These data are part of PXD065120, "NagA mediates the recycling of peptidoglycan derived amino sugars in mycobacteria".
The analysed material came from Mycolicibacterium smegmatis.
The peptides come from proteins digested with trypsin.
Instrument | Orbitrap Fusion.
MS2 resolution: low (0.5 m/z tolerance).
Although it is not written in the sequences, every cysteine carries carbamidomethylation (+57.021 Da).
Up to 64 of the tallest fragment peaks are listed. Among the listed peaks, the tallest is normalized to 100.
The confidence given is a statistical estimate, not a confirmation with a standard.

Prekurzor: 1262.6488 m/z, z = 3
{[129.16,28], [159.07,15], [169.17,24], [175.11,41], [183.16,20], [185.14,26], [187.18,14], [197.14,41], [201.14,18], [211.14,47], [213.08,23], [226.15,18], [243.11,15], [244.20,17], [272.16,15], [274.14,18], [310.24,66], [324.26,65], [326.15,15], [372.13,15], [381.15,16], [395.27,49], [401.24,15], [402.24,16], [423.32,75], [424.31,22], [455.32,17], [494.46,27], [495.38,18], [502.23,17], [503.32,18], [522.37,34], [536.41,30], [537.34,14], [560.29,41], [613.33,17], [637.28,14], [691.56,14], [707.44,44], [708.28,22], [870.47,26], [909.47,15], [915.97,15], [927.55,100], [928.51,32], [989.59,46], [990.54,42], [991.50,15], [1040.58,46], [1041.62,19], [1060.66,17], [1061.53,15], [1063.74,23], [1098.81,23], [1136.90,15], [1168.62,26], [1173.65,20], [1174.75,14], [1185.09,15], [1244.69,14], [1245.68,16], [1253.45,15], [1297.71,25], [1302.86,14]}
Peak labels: 175.11 y1 +R; 274.14 y2 +V; 402.24 y3 +Q; 503.32 y4 +T; 560.29 y5 +G; 707.44 y6 +F; 870.47 y7 +Y; 927.55 y8 +G; 1040.58 y9 +L; 1168.62 y10 +Q; 1297.71 y11 +E; 197.14 b2 +VP; 310.24 b3 +L; 423.32 b4 +I; 522.37 b5 +V; 1063.74 b10; 909.47 y8-H2O; 169.17 a2; 424.31 b4 isotope; 708.28 y6 isotope; 928.51 y8 isotope; 1041.62 y9 isotope
Candidate: VPLIVLSANRPYEM[Oxidation]LGTGANQTFEQLGYFGTQVR
Assignment confidence: probable
Not ruled out: none close
Modifications: oxidation on M14 | Cleavages seen: 16 of 33 | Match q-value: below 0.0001 | Observed mass: 3784.925 Da | Residues whose order the peaks leave open: V1-P2, L6-R10, P11-F23